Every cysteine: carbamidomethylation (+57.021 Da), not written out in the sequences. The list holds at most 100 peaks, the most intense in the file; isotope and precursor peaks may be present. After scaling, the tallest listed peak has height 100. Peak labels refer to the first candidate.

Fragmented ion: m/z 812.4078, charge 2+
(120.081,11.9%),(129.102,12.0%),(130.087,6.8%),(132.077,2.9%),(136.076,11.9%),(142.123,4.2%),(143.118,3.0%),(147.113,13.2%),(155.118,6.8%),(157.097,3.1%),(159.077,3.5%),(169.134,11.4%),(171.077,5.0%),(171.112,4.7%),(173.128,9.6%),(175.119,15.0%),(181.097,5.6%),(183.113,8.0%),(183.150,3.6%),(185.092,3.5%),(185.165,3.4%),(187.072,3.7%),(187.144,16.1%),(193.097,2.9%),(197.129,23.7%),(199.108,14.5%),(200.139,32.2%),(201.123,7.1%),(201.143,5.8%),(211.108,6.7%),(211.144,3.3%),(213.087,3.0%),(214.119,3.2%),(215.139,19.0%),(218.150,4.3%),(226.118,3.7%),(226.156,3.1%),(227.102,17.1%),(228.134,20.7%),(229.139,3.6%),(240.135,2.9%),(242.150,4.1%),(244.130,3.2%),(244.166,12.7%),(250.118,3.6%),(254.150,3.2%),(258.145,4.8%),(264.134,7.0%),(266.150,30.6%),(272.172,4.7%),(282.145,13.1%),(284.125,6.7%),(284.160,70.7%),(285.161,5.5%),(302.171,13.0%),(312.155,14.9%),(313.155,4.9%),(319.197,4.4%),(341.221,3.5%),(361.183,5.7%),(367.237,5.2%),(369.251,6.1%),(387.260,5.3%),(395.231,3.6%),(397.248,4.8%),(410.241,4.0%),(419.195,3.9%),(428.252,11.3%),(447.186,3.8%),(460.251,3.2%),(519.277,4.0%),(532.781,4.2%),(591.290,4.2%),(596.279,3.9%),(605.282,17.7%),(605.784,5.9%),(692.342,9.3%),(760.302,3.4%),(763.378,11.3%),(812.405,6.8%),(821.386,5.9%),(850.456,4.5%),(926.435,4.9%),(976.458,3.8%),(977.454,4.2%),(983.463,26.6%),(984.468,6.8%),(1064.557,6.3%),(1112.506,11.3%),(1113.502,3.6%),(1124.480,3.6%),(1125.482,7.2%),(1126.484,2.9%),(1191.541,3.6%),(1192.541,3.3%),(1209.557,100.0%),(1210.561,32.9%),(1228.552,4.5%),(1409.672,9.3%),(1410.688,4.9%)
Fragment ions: int(VG-CO) (129.102) | immonium Y (136.076) | int(VG) (157.097) | int(EG-CO) (159.077) | int(SL-CO) (173.128) | y1 (175.119) | int(SL-H2O) (183.113) | int(LP-CO) (183.150) | int(EG) (187.072) | a2 (187.144) | b2-H2O (197.129) | int(PE-CO) (199.108) | int(SL) (201.123) | int(LP) (211.144) | b2 (215.139) | int(PE) (227.102) | int(PEG) (284.125) | b3-H2O (284.160) | b3-H2O+i (285.161) | b3 (302.171) | y3 (361.183) | b4-H2O (397.248) | int(PEGY) (447.186) | y4 (460.251) | y5 (591.290) | y11-H2O^2 (596.279) | y11^2 (605.282) | y11^2+i (605.784) | y6 (692.342) | y7 (763.378) | precursor^2 (812.405) | y8 (926.435) | y9 (983.463) | y9+i (984.468) | y10 (1112.506) | y10+i (1113.502) | y11-H2O (1191.541) | y11-H2O+i (1192.541) | y11 (1209.557) | y11+i (1210.561) | y13 (1409.672) | y13+i (1410.688)
Proposed peptides:
1. ITSLPEGYATMVGER: 0.99
Theoretical neutral mass: 1622.7974 Da; Bonds covered: 12 of 14; Residues the ladder does not order: I1-T2, G13-E14

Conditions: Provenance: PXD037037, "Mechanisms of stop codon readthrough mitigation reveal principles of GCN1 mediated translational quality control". Species listed for the study: Caenorhabditis elegans and Homo sapiens. Enzymatic digestion was performed using trypsin. Recorded with HCD fragmentation (instrument: Q Exactive HF).